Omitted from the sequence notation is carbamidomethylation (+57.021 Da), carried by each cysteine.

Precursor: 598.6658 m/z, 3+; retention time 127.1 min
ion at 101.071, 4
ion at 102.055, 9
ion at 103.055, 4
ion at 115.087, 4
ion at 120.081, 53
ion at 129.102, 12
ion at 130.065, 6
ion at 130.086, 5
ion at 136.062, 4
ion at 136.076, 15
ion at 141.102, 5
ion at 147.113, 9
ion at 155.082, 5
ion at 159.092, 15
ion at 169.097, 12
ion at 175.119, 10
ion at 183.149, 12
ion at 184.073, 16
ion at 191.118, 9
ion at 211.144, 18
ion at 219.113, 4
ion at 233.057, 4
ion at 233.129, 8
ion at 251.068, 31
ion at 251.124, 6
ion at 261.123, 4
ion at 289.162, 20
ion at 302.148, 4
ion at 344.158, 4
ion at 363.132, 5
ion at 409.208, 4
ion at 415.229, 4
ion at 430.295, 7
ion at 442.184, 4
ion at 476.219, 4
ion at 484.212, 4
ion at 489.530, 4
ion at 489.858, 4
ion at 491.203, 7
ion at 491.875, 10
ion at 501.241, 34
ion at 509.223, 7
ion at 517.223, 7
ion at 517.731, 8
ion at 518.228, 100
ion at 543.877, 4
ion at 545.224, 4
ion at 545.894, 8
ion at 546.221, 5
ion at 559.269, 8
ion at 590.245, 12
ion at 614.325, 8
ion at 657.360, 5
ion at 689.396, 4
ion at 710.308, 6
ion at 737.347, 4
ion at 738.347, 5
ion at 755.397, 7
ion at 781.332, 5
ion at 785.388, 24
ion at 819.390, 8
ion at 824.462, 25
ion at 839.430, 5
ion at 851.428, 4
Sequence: GTANVTEALLPLIPDGGR
Confidence: 0.90
Alternative assignments: none in contention
Elemental formula: C78H132N22O26; Share of listed intensity explained: 18%; Bond coverage: 6 of 17; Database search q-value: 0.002; Precursor neutral mass: 1792.976 Da
Labelled peaks: y1 175.119; y3 289.162; y5 501.241; y5^2 251.124; y6 614.325; y8 824.462; b4 344.158; y5-NH3 484.212; b9-H2O 839.430; imm E 102.055

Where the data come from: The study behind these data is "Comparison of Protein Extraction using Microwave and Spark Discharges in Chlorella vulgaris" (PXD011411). The biological material was derived from Chlorella vulgaris. Sample conditions: material: whole cells; treatment: spark discharge; extract: pellet; time: directly processed. Protease used: trypsin. MS2 spectra: HCD, acquired on Q Exactive.